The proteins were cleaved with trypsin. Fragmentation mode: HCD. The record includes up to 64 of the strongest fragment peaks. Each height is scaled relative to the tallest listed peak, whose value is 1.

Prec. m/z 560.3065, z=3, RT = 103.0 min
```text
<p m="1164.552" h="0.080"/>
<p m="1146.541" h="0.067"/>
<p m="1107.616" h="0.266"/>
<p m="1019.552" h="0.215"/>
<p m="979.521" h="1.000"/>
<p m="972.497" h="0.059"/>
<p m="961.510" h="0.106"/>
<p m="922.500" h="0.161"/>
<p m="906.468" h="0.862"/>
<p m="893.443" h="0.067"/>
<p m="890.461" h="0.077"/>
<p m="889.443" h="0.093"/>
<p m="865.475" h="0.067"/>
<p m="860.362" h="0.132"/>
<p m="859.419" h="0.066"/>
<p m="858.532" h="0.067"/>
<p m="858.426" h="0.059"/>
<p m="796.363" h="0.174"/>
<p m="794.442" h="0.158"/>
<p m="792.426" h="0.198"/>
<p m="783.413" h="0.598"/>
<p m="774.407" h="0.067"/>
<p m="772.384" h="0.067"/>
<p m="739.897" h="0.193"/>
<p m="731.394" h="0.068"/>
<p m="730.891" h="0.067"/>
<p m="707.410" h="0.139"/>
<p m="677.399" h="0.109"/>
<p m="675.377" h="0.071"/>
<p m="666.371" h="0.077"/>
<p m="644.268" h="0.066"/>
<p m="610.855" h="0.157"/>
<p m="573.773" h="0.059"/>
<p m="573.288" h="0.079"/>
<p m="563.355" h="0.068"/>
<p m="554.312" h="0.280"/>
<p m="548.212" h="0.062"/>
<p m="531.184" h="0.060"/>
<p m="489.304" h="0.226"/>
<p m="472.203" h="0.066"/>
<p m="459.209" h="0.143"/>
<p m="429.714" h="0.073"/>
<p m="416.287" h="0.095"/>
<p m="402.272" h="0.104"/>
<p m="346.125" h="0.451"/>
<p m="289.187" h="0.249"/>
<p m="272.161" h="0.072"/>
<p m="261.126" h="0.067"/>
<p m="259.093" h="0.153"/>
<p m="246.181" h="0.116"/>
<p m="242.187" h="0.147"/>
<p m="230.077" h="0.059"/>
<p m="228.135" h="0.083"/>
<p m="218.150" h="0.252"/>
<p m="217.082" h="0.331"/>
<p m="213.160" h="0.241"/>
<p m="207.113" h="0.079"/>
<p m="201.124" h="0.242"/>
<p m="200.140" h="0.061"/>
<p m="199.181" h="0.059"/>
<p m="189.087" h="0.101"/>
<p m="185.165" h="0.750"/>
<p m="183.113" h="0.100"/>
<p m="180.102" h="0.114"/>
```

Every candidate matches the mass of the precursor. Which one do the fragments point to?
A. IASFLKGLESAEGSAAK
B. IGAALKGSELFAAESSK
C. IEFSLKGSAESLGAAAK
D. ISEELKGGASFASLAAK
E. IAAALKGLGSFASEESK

D. Matched b and y ions: 5 for A, 1 for B, 5 for C, 18 for D and 1 for E.

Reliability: near certain
Identified fragments:
183.113: b2-H2O
189.087: internal SE-CO
200.140: y2-H2O
201.124: b2
217.082: internal SE
218.150: y2
242.187: internal LK
259.093: internal EE
272.161: y3-NH3
289.187: y3
346.125: internal SEE
402.272: y4
459.209: b4
489.304: y5
554.312: y12(2+)
610.855: y13(2+)
666.371: y14-H2O(2+)
675.377: y14(2+)
707.410: y7
730.891: y15-H2O(2+)
731.394: y15-H2O(2+) M+1
739.897: y15(2+)
774.407: y16-H2O(2+)
783.413: y16(2+)
794.442: y8
865.475: y9
922.500: y10
961.510: y11-H2O
972.497: b10
979.521: y11
1107.616: y12
Further peaks fit a co-eluting peptide: VLNDNFGIVK/2 at m/z 559.81, with b2 213.160, y2 246.181, y4 416.287, y5 563.355, y6 677.399, y7 792.426, y8 906.468, y9 1019.552